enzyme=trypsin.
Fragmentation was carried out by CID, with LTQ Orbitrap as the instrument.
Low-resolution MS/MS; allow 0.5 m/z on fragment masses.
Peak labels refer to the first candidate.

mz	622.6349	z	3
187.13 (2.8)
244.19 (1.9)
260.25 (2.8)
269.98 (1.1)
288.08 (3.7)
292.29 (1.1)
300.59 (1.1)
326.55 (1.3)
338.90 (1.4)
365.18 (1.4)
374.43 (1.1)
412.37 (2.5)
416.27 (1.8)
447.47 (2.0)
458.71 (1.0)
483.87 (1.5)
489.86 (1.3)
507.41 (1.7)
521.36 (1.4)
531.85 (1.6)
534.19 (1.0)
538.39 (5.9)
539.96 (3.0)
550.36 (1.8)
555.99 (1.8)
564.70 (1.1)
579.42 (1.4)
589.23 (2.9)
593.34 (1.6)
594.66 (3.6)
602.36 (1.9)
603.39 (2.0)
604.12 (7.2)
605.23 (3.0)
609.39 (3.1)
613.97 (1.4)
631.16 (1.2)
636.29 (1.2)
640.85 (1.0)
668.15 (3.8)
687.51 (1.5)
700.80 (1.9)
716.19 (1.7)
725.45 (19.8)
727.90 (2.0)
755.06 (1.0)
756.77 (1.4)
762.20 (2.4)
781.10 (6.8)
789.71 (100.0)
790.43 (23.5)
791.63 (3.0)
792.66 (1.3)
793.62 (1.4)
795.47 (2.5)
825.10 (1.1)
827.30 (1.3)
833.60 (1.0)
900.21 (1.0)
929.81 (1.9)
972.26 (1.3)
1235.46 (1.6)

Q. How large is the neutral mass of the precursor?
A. 1864.883 Da, calculated as (m/z − 1.00728) × 3.

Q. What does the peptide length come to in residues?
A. Residue count: 15.

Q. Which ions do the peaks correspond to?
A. 781.10 (y(6)), 447.47 (y(7)^2), 412.37 (y(10)^3), 668.15 (y(11)^2), 725.45 (y(12)^2), 789.71 (y(13)^2), 288.08 (b(2)), 795.47 (b(13)^2)

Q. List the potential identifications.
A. TWEDVPDEIKETFEK - secure

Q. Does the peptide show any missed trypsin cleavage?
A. Missed sites: 1, after K10.

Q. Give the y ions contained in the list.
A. y6, y7, y10, y11, y12 and y13.